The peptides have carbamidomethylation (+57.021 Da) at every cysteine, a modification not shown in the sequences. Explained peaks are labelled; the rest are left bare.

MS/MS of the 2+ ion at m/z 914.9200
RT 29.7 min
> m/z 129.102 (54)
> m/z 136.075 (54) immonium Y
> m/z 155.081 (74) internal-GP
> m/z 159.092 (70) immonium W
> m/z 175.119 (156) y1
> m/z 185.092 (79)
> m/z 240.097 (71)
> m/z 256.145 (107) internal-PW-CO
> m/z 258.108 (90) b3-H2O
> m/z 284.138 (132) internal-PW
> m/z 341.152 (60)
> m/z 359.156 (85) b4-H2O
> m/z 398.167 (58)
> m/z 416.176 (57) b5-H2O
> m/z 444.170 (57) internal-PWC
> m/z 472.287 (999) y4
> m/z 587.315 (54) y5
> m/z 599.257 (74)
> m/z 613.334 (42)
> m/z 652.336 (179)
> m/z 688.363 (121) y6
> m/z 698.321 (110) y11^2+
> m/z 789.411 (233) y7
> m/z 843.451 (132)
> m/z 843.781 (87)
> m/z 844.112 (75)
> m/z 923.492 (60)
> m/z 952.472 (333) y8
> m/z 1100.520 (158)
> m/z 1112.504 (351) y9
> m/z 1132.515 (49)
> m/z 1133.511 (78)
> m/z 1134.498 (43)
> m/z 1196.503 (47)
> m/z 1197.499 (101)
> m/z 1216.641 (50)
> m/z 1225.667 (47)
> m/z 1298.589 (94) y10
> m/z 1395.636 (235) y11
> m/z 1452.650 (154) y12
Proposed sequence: SSTTGPWCYTTDPTVR
Probability: 0.90
Monoisotopic mass: 1827.8098 Da; From protein: Prothrombin (F2, P00734); Location: 162-177; Residues whose order the peaks leave open: S1-T4, P13-V15

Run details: Species of origin: Homo sapiens. Precursors were fragmented using HCD.